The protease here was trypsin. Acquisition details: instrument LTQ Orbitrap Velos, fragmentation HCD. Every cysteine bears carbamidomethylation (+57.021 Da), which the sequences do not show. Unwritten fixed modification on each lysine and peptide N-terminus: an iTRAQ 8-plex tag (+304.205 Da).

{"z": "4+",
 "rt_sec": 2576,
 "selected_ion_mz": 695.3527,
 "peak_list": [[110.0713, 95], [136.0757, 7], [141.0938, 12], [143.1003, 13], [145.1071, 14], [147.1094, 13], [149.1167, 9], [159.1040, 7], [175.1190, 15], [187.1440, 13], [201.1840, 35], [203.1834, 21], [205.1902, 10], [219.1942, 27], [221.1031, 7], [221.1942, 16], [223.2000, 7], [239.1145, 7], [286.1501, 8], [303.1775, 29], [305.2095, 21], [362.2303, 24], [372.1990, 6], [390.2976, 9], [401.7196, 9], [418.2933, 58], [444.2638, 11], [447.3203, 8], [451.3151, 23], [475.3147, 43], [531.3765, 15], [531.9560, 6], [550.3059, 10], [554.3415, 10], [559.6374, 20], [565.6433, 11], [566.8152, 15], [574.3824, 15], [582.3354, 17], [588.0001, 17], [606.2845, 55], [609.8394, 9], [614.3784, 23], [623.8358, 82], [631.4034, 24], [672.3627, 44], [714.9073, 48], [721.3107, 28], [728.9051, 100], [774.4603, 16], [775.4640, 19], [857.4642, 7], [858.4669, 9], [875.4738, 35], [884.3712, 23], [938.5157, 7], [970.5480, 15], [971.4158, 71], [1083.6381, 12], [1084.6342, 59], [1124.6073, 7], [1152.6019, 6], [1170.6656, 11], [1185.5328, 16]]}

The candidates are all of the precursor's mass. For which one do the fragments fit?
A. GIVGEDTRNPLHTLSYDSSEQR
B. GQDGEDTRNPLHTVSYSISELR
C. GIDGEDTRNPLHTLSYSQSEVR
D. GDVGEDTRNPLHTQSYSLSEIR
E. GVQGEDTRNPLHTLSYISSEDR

A. b and y ions with a match: 18 for A, 2 for B, 3 for C, 2 for D and 2 for E.

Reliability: very strong
Marked peaks: 175.1190 -> y1, 303.1775 -> y2, 606.2845 -> y5, 721.3107 -> y6, 884.3712 -> y7, 971.4158 -> y8, 1185.5328 -> y10, 362.2303 -> b1, 475.3147 -> b2, 574.3824 -> b3, 631.4034 -> b4, 875.4738 -> b6, 566.8152 -> b8²⁺, 623.8358 -> b9²⁺, 672.3627 -> b10²⁺, 728.9051 -> b11²⁺, 531.9560 -> b12³⁺, 565.6433 -> b13³⁺, 286.1501 -> y2-NH3, 857.4642 -> b6-H2O, 447.3203 -> a2, 221.1031 -> internal HT-H2O, 239.1145 -> internal HT, 372.1990 -> internal TRN, 110.0713 -> Imm-H, 136.0757 -> Imm-Y, 305.2095 -> whole tag